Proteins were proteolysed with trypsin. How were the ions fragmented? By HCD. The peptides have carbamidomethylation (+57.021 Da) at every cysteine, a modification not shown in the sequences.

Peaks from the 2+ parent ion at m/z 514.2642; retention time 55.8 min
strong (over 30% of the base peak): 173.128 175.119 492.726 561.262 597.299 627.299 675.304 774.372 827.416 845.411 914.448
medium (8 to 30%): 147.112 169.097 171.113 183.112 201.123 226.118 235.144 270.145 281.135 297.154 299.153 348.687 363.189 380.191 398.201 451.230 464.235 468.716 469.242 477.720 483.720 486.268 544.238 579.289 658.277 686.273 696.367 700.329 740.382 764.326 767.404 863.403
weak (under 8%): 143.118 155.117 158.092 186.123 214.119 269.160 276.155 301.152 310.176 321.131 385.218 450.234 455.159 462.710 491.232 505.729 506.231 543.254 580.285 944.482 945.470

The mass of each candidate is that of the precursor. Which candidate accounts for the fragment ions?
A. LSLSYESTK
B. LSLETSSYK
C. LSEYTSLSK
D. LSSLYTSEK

D (LSSLYTSEK).

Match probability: 85%
Close rivals: LSSIYTSEK [5%]
Fragment annotation (first sequence):
  147.112 y1
  276.155 y2
  363.189 y3
  464.235 y4
  627.299 y5
  740.382 y6
  827.416 y7
  914.448 y8
  201.123 b2
  183.112 b2-H2O
  270.145 b3-H2O
  173.128 a2